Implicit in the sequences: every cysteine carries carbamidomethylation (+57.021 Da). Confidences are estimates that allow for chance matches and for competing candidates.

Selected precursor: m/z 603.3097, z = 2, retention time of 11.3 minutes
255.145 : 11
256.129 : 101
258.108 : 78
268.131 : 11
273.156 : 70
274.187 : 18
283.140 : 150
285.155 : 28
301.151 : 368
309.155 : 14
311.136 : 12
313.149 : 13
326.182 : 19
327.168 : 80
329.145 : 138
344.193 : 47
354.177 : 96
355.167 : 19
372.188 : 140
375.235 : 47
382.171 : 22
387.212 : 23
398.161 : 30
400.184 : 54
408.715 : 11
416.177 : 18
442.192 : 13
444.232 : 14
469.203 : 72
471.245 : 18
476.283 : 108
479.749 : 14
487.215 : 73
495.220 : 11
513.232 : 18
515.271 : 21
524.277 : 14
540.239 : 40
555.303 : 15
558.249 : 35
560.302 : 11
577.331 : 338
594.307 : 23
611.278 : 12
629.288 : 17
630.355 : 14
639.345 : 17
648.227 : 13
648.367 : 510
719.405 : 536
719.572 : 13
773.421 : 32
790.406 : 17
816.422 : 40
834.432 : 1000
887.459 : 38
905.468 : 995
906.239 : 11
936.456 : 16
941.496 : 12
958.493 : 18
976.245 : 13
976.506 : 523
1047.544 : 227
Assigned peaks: 274.187 is y2; 375.235 is y3; 476.283 is y4; 577.331 is y5; 648.367 is y6; 719.405 is y7; 834.432 is y8; 905.468 is y9; 976.506 is y10; 1047.544 is y11; 524.277 is y11^2; 301.151 is b4; 372.188 is b5; 487.215 is b6; 558.249 is b7; 629.288 is b8; 560.302 is y5-17; 630.355 is y6-18; 816.422 is y8-18; 408.715 is y8-18^2; 887.459 is y9-18; 444.232 is y9-18^2; 958.493 is y10-18; 479.749 is y10-18^2; 515.271 is y11-18^2; 283.140 is b4-18; 354.177 is b5-18; 469.203 is b6-18; 540.239 is b7-18; 611.278 is b8-18; 273.156 is a4; 344.193 is a5; 594.307 is p-18^2; 258.108 is int. AAD; 285.155 is int. AAAA; 329.145 is int. AAAD
Peptide call: SAAAADAATTTVR
Assignment confidence: 0.99
Close rivals: nothing close
Modifications: none
Molecular formula: C48H84N16O20
Monoisotopic mass: 1204.6048 Da
Precursor error: +0.1 ppm
Explained intensity: 90%
Observed mass: 1204.605 Da
Order not fixed by the main ion series: S1-A2, V12-R13

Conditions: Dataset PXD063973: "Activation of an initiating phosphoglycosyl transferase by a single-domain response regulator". The sample was taken from Myxococcus xanthus DK 1622. Experimental condition: strain: DK1622 background; material: cells. The peptides result from digestion with trypsin. Instrument: Orbitrap Exploris 480, HCD.